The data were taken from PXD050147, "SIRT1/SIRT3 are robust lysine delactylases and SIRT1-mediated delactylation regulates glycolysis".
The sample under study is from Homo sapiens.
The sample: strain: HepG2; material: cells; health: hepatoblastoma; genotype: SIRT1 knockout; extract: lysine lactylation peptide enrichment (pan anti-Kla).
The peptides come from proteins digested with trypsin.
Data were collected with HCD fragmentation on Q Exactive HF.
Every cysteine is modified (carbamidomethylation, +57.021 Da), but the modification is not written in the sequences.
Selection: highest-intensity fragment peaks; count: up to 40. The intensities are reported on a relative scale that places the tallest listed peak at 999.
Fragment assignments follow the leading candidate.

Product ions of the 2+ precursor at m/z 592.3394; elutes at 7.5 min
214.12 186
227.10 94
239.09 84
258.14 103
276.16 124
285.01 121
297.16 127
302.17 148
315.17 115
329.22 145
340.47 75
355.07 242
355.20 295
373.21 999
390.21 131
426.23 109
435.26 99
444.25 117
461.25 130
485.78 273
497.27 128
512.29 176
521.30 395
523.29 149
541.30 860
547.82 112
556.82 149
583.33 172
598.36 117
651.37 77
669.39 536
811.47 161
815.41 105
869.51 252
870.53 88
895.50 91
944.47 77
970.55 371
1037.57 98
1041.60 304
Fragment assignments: y2 (276.16), y3 (373.21), y4 (444.25), y5 (541.30), y6 (669.39), y7 (869.51), y7++ (435.26), y8 (970.55), y8++ (485.78), y9 (1041.60), y9++ (521.30), y10++ (556.82), b3 (214.12), b4 (315.17), b5++ (258.14), b8 (811.47), b10 (1037.57), y3-H2O (355.20), y4-H2O (426.23), y5-H2O (523.29), y9-H2O++ (512.29), y10-H2O++ (547.82), b4-H2O (297.16), b5-H2O (497.27), precursor-H2O++ (583.33), PE internal (227.10), TK[+72.0211] internal (302.17), K[+72.0211]K internal (329.22)
Assignment: AAATK[+72.0211]KPAPEK
Match probability: 0.75
Precursor neutral mass: 1182.664 Da